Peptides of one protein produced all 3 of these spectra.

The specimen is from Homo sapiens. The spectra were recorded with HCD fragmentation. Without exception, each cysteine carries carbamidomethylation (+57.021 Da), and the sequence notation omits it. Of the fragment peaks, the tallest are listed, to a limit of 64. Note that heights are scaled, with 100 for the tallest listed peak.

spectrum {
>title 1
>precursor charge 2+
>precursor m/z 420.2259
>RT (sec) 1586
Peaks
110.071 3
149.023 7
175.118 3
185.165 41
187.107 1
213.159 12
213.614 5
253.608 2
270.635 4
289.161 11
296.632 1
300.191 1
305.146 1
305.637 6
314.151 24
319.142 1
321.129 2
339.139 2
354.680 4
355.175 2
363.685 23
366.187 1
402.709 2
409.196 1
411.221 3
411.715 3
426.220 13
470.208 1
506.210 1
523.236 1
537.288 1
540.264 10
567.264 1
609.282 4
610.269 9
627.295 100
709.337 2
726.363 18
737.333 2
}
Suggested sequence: IVSNHGGR (prob. 0.99)
Explained peaks: 175.118 y1, 289.161 y3, 426.220 y4, 213.614 y4^2+, 540.264 y5, 270.635 y5^2+, 627.295 y6, 314.151 y6^2+, 726.363 y7, 363.685 y7^2+, 213.159 b2, 300.191 b3, 409.196 y4-NH3, 523.236 y5-NH3, 609.282 y6-H2O, 610.269 y6-NH3, 305.146 y6-H2O^2+, 305.637 y6-NH3^2+, 709.337 y7-NH3, 354.680 y7-H2O^2+, 355.175 y7-NH3^2+, 185.165 a2, 411.221 precursor-H2O^2+, 411.715 precursor-NH3^2+, 187.107 int VS, 321.129 int SNH-H2O, 339.139 int SNH, 110.071 immonium H

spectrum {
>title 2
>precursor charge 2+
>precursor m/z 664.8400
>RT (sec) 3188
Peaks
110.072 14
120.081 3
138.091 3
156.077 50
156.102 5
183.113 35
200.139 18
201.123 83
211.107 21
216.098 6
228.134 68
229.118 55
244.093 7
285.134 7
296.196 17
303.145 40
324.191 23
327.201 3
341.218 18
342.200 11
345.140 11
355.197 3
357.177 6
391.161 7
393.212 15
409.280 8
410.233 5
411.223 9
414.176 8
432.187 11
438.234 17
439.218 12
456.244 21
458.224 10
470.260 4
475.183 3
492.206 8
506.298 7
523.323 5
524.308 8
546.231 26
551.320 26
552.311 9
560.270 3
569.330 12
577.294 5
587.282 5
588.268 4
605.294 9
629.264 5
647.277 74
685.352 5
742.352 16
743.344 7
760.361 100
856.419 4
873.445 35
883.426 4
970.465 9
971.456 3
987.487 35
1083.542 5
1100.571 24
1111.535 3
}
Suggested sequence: EVLNILTNEFH (prob. 0.90)
Explained peaks: 156.077 y1, 303.145 y2, 432.187 y3, 546.231 y4, 647.277 y5, 760.361 y6, 873.445 y7, 987.487 y8, 1100.571 y9, 229.118 b2, 342.200 b3, 456.244 b4, 569.330 b5, 285.134 y2-H2O, 414.176 y3-H2O, 629.264 y5-H2O, 742.352 y6-H2O, 856.419 y7-NH3, 970.465 y8-NH3, 1083.542 y9-NH3, 211.107 b2-H2O, 324.191 b3-H2O, 438.234 b4-H2O, 439.218 b4-NH3, 551.320 b5-H2O, 201.123 a2, 200.139 int LN-CO, 216.098 int TN, 228.134 int LN, 244.093 int NE, 327.201 int VLN, 341.218 int LNI, 345.140 int TNE, 391.161 int NEF, 458.224 int LTNE, 492.206 int TNEF, 110.072 immonium H, 120.081 immonium F

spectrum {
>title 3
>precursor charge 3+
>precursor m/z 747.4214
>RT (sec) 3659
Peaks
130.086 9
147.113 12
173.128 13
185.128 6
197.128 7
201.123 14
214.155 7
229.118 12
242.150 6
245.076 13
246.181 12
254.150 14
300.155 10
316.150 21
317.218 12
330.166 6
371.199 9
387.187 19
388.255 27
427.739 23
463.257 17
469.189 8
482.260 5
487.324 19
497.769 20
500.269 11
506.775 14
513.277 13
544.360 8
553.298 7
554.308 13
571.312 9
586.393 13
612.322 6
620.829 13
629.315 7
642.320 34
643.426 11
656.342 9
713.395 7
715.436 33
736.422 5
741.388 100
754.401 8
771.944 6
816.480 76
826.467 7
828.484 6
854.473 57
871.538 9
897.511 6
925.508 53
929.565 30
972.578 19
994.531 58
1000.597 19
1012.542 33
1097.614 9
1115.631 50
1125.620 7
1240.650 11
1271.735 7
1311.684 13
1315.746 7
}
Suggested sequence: RQLDEVLASIDALTEVVAAVK (prob. 0.99)
Explained peaks: 147.113 y1, 246.181 y2, 317.218 y3, 388.255 y4, 487.324 y5, 586.393 y6, 715.436 y7, 816.480 y8, 929.565 y9, 1000.597 y10, 1115.631 y11, 1315.746 y13, 513.277 b4, 642.320 b5, 741.388 b6, 371.199 b6^2+, 854.473 b7, 427.739 b7^2+, 925.508 b8, 463.257 b8^2+, 1012.542 b9, 506.775 b9^2+, 1125.620 b10, 1240.650 b11, 620.829 b11^2+, 1311.684 b12, 656.342 b12^2+, 130.086 y1-NH3, 1097.614 y11-H2O, 994.531 b9-H2O, 497.769 b9-H2O^2+, 554.308 b10-H2O^2+, 612.322 b11-NH3^2+, 754.401 b14-H2O^2+, 713.395 a6, 897.511 a8, 173.128 int SI-CO, 185.128 int LA, 201.123 int SI, 214.155 int QL-CO, 229.118 int LD, 242.150 int QL, 245.076 int DE, 300.155 int IDA, 316.150 int SID, 330.166 int TEV, 387.187 int ASID

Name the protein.
2-Hydroxyacid oxidase 2 (HAO2, Q9NYQ3).

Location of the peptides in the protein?
IVSNHGGR (242-249), RQLDEVLASIDALTEVVAAVK (249-269), EVLNILTNEFH (317-327).

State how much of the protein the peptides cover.
The peptides cover 39 of the 351 residues, i.e. 11%.